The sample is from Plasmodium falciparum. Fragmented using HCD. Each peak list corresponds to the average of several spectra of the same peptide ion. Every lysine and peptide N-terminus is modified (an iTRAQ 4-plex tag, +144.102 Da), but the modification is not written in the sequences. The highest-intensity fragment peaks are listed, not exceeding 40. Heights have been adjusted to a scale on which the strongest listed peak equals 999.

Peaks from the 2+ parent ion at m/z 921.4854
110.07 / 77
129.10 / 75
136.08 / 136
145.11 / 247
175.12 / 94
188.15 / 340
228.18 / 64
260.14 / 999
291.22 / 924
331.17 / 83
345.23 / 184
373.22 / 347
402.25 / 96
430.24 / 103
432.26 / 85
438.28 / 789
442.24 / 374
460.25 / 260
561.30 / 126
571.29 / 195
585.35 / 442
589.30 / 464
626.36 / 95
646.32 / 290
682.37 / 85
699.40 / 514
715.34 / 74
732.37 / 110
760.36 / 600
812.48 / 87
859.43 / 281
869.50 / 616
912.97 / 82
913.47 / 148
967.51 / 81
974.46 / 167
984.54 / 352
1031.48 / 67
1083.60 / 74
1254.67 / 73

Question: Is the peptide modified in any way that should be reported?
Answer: Nope.

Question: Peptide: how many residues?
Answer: The peptide has 14 residues.

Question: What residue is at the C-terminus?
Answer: Lysine, K.

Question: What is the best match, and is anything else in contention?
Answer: DISEGNVNGINFFK
Probability correct: 99%
Lower-ranked matches: n/a

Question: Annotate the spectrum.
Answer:
| m/z | ion |
|---|---|
| 260.14 | b1 |
| 291.22 | y1 |
| 438.28 | y2 |
| 869.50 | y6 |
| 760.36 | b6 |
| 699.40 | y4 |
| 589.30 | b4 |
| 585.35 | y3 |
| 442.24 | b3-H2O |
| 373.22 | b2 |
| 646.32 | b5 |
| 859.43 | b7 |
| 460.25 | b3 |
| 145.11 | tag ion |
| 571.29 | b4-H2O |
| 345.23 | a2 |
| 913.47 | parent-NH3²⁺ 13C |
| 561.30 | a4 |
| 732.37 | a6 |
| 812.48 | y5 |
| 432.26 | a3 |
| 682.37 | y4-NH3 |
| 912.97 | parent-NH3²⁺ |

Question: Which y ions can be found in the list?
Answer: y1, y2, y3, y4, y5 and y6.

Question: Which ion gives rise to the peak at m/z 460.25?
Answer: Ion: b3. m/z: 460.25. Corresponds to the first 3 residues (DIS), charge 1+.